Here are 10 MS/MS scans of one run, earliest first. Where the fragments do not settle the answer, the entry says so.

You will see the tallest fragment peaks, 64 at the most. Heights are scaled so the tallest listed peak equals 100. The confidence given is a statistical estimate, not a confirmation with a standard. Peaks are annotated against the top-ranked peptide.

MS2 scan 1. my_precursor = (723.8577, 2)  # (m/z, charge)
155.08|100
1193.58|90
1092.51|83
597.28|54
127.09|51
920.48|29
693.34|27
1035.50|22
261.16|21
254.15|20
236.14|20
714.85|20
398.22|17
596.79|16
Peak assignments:
261.16 y(2) +NK
398.22 y(3) +H
693.34 y(6) +SHA
920.48 y(8) +NI
1035.50 y(9) +N[Deamidated]
1092.51 y(10) +G
1193.58 y(11) +T
597.28 y(11)++
155.08 b(2) +GP
254.15 b(3) +V
236.14 b(3)-H2O
127.09 a(2)
714.85 p-H2O++
Proposed peptides: {"GPVTGN[Deamidated]NISHAHNK": "90%", "GPVTGNN[Deamidated]ISHAHNK": "5%"}
Localization is not certain.
Calculated mass: 1445.7011 Da | Share of listed intensity explained: 97% | Taxon: Pseudomonas aeruginosa | Precursor neutral mass: 1445.701 Da | Order not fixed by the main ion series: G1-P2, N7-I8, S9-A11, N13-K14

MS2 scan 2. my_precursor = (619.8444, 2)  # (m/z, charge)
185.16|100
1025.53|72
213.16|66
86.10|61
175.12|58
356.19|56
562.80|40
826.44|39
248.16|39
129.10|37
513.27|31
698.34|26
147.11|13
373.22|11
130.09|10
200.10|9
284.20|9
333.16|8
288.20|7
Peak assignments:
147.11 y(1) +K
248.16 y(2) +T
698.34 y(6)
826.44 y(7) +K
1025.53 y(9) +AQ
513.27 y(9)++
562.80 y(10)++ +V
213.16 b(2) +IV
284.20 b(3) +A
129.10 y(1)-H2O
130.09 y(1)-NH3
185.16 a(2)
200.10 internal-AQ
86.10 Imm-L/I
Proposed peptides: {"IVAQKYTGETK as its M+1 isotope": "99%"}
Calculated mass: 1236.6714 Da | Share of listed intensity explained: 80% | Taxon: Pseudomonas aeruginosa | Precursor neutral mass: 1237.674 Da (M+1 peak) | Order not fixed by the main ion series: Y6-E9

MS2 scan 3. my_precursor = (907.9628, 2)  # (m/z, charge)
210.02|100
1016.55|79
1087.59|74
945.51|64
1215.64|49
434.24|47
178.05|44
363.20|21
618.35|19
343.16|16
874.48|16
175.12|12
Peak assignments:
175.12 y(1) +R
363.20 y(3) +ST
434.24 y(4) +A
618.35 y(6) +AI
874.48 y(8) +QQ
945.51 y(9) +A
1016.55 y(10) +A
1087.59 y(11) +A
1215.64 y(12) +Q
343.16 b(3) +LND
Proposed peptides: {"LNDQQQAAAQQAIASTR as its M+1 isotope": "99%"}
Calculated mass: 1812.9078 Da | Share of listed intensity explained: 73% | Taxon: Pseudomonas aeruginosa | Precursor neutral mass: 1813.911 Da (M+1 peak) | Order not fixed by the main ion series: L1-D3, A12-I13, S15-T16

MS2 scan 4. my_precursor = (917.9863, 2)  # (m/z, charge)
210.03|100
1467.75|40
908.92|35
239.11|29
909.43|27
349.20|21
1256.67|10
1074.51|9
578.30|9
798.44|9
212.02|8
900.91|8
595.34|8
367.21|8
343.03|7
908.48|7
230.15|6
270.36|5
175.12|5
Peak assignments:
1256.67 y(12)
1467.75 y(14) +PN
798.44 y(15)++ +K
239.11 b(2) +HT
367.21 b(3) +K
578.30 b(5) +PN
349.20 b(3)-H2O
908.48 p-H2O++
Proposed peptides: {"HTKPNPMLGQQGGIVEK as its M+1 isotope": "60%", "other": "40%"}
Precursor neutral mass: 1833.958 Da (M+1 peak)

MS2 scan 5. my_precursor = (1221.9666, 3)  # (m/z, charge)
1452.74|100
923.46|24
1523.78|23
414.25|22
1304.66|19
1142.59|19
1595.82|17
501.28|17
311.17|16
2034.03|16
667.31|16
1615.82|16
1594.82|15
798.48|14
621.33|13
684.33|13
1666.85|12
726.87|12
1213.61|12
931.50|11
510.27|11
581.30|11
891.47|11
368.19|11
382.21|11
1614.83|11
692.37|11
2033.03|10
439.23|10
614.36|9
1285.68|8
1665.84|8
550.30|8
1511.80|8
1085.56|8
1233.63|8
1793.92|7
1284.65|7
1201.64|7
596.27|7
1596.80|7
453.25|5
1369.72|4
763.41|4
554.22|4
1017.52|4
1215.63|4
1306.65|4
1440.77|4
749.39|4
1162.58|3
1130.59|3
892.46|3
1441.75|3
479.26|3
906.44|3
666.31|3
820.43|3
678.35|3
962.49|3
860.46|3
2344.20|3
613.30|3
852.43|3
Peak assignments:
621.33 y(5)
311.17 y(5)++
678.35 y(6) +G
749.39 y(7) +A
820.43 y(8) +A
1452.74 y(14)
726.87 y(14)++
1523.78 y(15) +A
1201.64 y(23)-H2O++
1665.84 y(31)-NH3++
613.30 b(10)-NH3++
1215.63 p-NH3+++
Proposed peptides: {"QWFDLQ[Deamidated]RGLPPPGGFWRVAVVAPHEAAGLADFR as its M+2 isotope": "20%", "QWFDLQRGLPPPGGFWRVAVVAPHEAAGLADFR as its M+3 isotope": "15%", "Q[Deamidated]WFDLQRGLPPPGGFWRVAVVAPHEAAGLADFR as its M+2 isotope": "10%", "other": "55%"}
The 1 Da shift has two readings: isotope or deamidation.
Precursor neutral mass: 3662.878 Da (M+2 peak)

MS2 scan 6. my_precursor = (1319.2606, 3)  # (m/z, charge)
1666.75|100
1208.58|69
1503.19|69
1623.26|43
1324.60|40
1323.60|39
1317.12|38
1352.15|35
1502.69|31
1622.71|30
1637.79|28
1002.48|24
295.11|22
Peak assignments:
1208.58 y(10)
1323.60 y(11) +D
1352.15 y(25)++
1502.69 y(28)++ +GED
295.11 b(2) +MY
1002.48 y(18)-H2O++
1324.60 y(11) isotope
1503.19 y(28)++ isotope
Proposed peptides: {"MYAEQAQQGEDAPQGEQAKAADDVVDAEFEEVKDNK as its M+2 isotope": "25%", "MYAEQAQQGEDAPQ[Deamidated]GEQAKAADDVVDAEFEEVKDNK as its M+1 isotope": "10%", "MYAEQAQQGEDAPQGEQ[Deamidated]AKAADDVVDAEFEEVKDNK as its M+1 isotope": "10%", "other": "55%"}
The 1 Da shift has two readings: isotope or deamidation.
Precursor neutral mass: 3954.760 Da (M+2 peak)

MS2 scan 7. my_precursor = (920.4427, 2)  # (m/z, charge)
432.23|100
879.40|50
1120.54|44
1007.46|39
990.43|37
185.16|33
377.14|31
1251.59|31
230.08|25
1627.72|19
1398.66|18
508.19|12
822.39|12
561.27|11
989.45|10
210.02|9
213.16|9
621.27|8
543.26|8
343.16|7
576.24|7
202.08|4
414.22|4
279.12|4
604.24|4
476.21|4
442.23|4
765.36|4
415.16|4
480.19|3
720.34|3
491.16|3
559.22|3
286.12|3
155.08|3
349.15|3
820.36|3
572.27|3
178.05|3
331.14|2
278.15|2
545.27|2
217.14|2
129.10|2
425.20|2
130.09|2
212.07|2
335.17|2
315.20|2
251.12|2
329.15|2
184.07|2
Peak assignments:
278.15 y(2) +MK
335.17 y(3) +G
432.23 y(4) +P
561.27 y(5) +E
765.36 y(7) +GF
822.39 y(8) +G
879.40 y(9) +G
1007.46 y(10) +Q
1120.54 y(11) +I
1251.59 y(12) +M
1398.66 y(13) +F
1627.72 y(15) +N[Deamidated]N
213.16 b(2) +VI
442.23 b(4) +N[Deamidated]N
720.34 b(6) +FM
129.10 y(1)-H2O
130.09 y(1)-NH3
414.22 y(4)-H2O
543.26 y(5)-H2O
989.45 y(10)-H2O
990.43 y(10)-NH3
425.20 b(4)-NH3
572.27 b(5)-NH3
185.16 a(2)
155.08 internal-PG
202.08 internal-N[Deamidated]N-CO
230.08 internal-N[Deamidated]N
251.12 internal-FM-CO
279.12 internal-FM
286.12 internal-PGM
343.16 internal-IN[Deamidated]N
377.14 internal-N[Deamidated]NF
508.19 internal-N[Deamidated]NFM
Proposed peptides: {"VIN[Deamidated]NFMIQGGGFEPGMK": "60%", "VINN[Deamidated]FMIQGGGFEPGMK": "35%"}
Localization is not certain.
Taxon: Pseudomonas aeruginosa | Precursor neutral mass: 1838.871 Da

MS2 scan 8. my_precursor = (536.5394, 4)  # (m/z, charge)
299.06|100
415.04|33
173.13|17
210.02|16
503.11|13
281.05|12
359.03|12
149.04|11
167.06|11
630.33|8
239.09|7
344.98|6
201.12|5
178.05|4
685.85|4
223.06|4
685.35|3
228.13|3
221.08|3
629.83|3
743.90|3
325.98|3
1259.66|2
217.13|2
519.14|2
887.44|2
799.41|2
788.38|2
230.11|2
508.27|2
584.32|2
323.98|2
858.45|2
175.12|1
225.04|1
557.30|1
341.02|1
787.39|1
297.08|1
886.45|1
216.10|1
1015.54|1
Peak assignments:
788.38 y(7)
887.44 y(8) +V
1015.54 y(9) +K
508.27 y(9)++
1259.66 y(11) +PF
630.33 y(11)++
743.90 y(13)++ +VQ
858.45 y(15)++ +TQ
201.12 b(2) +SL
685.85 y(12)-NH3++
799.41 y(14)-NH3++
173.13 a(2)
Proposed peptides: {"SLINTQVQPFKVNAFHN[Deamidated]GK": "60%", "SLINTQVQPFKVN[Deamidated]AFHNGK": "10%", "other": "30%"}
Localization is not certain.
Precursor neutral mass: 2142.128 Da

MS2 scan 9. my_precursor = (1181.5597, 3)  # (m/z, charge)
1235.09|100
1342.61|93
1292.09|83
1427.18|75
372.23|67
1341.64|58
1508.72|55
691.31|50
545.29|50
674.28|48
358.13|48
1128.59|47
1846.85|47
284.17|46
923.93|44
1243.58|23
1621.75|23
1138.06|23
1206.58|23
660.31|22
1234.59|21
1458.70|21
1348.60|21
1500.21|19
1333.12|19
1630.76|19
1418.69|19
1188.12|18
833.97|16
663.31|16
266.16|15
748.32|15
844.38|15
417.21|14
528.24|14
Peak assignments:
284.17 y(2) +HK
545.29 y(4) +NF
660.31 y(5) +D
1128.59 y(9)
1458.70 y(12) +TND
1621.75 y(13) +Y
1234.59 y(21)++
1292.09 y(22)++ +N[Deamidated]
1341.64 y(23)++ +V
528.24 b(5)
691.31 b(6) +Y
748.32 b(7) +G
266.16 y(2)-H2O
1333.12 y(23)-NH3++
674.28 b(6)-NH3
844.38 b(8)-NH3
663.31 a(6)
358.13 internal-NDQ
Proposed peptides: {"AVNDQYGIVN[Deamidated]GHVETVHSYTNDQNLIDNFHK": "50%", "AVNDQYGIVNGHVETVHSYTN[Deamidated]DQNLIDNFHK": "10%", "other": "40%"}
Localization is not certain.
Precursor neutral mass: 3541.657 Da

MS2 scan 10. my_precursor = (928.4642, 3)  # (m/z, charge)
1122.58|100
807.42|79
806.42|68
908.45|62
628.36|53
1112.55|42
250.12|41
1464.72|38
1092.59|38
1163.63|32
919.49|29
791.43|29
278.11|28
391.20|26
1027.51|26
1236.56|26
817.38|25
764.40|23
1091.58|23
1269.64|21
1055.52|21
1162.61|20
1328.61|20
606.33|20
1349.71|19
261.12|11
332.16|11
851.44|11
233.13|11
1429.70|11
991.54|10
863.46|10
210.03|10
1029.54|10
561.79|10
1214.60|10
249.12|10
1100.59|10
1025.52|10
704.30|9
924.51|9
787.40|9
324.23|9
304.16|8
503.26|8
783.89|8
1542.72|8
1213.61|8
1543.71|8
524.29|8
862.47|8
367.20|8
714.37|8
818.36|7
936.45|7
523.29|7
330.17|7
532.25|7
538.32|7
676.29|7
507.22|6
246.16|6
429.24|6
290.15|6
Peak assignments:
246.16 y(2) +AR
606.33 y(5) +FNV
764.40 y(7) +SA
851.44 y(8) +S
908.45 y(9) +G
1055.52 y(10) +F
1112.55 y(11) +G
1213.61 y(12) +T
1328.61 y(13) +D
1542.72 y(15) +DV
330.17 b(3) +ITD
429.24 b(4) +V
704.30 b(6) +C[Carbamidomethyl]D
817.38 b(7) +L
1027.51 b(9) +PL
1122.58 b(10)-H2O
324.23 internal-LPL
538.32 internal-PLLVD
Proposed peptides: {"ITDVC[Carbamidomethyl]DLPLLVDVDTGFGSSAFNVAR as its M+2 isotope": "99%"}
Calculated mass: 2780.3691 Da | Share of listed intensity explained: 33% | Taxon: Pseudomonas aeruginosa | Precursor neutral mass: 2782.371 Da (M+2 peak) | Order not fixed by the main ion series: I1-D3, C5-D6, P8-L9, L10-V11, D12-V13, S20-A21, F22-V24, A25-R26

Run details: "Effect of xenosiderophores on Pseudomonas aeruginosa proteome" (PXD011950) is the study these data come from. The sample was sourced from Pseudomonas aeruginosa PAO1. Sample conditions: strain: PAO1; material: cell lysate; medium: iron-starvation medium. Protease: trypsin. Mass spectrometer used: Q Exactive.